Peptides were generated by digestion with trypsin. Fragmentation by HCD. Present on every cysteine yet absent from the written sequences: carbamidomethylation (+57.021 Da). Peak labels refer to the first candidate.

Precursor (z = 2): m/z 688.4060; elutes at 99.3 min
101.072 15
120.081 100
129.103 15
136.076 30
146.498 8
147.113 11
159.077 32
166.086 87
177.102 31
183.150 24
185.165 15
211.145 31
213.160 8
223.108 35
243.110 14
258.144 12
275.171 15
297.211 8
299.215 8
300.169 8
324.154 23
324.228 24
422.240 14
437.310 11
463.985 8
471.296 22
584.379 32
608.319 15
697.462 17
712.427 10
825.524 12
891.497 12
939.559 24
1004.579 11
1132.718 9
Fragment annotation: 166.086 [y1] | 223.108 [y2] | 324.154 [y3] | 211.145 [b2] | 324.228 [b3] | 437.310 [b4] | 584.379 [b5] | 697.462 [b6] | 825.524 [b7] | 939.559 [b8] | 183.150 [a2] | 159.077 [internal-TG] | 243.110 [internal-QN] | 471.296 [internal-PLLF] | 101.072 [Q immonium] | 120.081 [F immonium]
Candidate: IPLLFLQNITGF, probability 0.99
Mods: none
Calculated mass: 1374.7911 Da
Mass error: +4.6 ppm
Explained intensity: 67%
Backbone bonds with an ion: 10 of 11
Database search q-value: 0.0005
Specificity: one end was not made by the enzyme
Order not shown by the fragments: I1-P2